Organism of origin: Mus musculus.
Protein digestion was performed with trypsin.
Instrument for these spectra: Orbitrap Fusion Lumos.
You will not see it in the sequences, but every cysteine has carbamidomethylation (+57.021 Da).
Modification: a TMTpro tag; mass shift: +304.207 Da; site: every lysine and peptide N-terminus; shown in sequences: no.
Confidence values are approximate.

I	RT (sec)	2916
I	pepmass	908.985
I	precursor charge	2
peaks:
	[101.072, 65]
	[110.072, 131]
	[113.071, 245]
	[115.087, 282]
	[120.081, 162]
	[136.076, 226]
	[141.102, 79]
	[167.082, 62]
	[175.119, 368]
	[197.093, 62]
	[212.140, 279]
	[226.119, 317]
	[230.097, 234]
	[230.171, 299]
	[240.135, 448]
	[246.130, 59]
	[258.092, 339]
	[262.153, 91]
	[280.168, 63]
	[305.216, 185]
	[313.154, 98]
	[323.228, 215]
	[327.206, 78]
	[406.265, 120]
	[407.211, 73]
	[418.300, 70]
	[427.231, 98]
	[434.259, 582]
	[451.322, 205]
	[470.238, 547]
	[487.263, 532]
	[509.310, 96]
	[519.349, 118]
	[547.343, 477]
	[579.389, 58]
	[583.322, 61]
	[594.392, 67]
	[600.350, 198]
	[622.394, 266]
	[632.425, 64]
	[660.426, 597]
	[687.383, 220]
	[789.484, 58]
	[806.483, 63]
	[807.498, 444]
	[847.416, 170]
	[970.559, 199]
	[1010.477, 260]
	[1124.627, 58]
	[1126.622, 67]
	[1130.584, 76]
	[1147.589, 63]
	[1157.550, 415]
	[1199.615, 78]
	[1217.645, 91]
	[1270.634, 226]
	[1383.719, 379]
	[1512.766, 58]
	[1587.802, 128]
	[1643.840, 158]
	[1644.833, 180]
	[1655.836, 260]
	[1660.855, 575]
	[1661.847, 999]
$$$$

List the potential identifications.
* ELLFYCSLPQSR: 99%

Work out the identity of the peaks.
{"660.43": "b3", "434.26": "b1", "470.24": "y4-NH3", "487.26": "y4", "547.34": "b2", "807.50": "b4", "1157.55": "y9", "1383.72": "y11", "175.12": "y1", "226.12": "internal PQ", "1010.48": "y8", "1270.63": "y10", "136.08": "imm Y", "687.38": "y6", "970.56": "b5", "600.35": "y5", "305.22": "intact tag", "847.42": "y7", "120.08": "imm F", "406.27": "a1", "519.35": "a2", "313.15": "internal PQS", "262.15": "y2", "1199.62": "b7-H2O", "1130.58": "b6", "101.07": "imm Q", "583.32": "y5-NH3", "789.48": "b4-H2O"}

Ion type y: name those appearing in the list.
y1, y2, y4, y5, y6, y7, y8, y9, y10 and y11.

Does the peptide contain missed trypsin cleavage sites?
Count: 0.

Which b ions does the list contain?
b1, b2, b3, b4, b5 and b6.

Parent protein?
Alpha-1-syntrophin (Snta1, Q61234), residues 314 to 325.